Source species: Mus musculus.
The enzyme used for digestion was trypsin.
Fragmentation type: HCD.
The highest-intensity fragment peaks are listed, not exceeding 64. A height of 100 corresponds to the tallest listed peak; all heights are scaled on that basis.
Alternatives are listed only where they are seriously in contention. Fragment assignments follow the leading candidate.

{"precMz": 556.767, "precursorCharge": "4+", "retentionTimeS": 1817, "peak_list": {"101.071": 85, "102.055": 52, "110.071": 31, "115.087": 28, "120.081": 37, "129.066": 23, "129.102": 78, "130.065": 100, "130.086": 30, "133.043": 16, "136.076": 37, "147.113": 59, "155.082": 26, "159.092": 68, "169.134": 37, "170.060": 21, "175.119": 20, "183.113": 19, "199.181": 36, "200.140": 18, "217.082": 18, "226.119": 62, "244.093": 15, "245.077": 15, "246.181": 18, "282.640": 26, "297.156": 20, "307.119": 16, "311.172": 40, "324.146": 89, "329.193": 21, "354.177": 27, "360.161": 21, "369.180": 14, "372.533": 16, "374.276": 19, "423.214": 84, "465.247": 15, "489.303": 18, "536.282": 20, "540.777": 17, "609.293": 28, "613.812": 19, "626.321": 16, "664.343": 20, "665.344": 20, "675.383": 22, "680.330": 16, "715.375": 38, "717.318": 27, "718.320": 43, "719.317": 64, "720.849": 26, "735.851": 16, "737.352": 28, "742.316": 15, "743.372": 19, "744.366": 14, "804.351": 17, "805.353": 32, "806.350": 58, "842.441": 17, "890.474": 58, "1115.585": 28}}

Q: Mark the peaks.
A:
ion	m/z
y1	147.113
y2	246.181
y3	374.276
y4	489.303
y5	675.383
y7	890.474
y9	1115.585
y9 3+	372.533
y11 2+	680.330
y12 2+	744.366
b2	324.146
b3	423.214
b4	609.293
b5	737.352
b5 2+	369.180
y1-H2O	129.102
y1-NH3	130.086
y5-H2O 2+	329.193
y10-H2O 2+	613.812
y12-NH3 2+	735.851
internal PQSQWD	742.316
immonium Q	101.071
immonium E	102.055
immonium H	110.071
immonium W	159.092

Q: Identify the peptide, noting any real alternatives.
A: WHVWQQDEPQSQWDKVK 99%

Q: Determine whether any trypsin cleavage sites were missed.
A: n = 1; after K15.

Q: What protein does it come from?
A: Apolipoprotein A-I (Apoa1, Q00623), residues 19 to 35.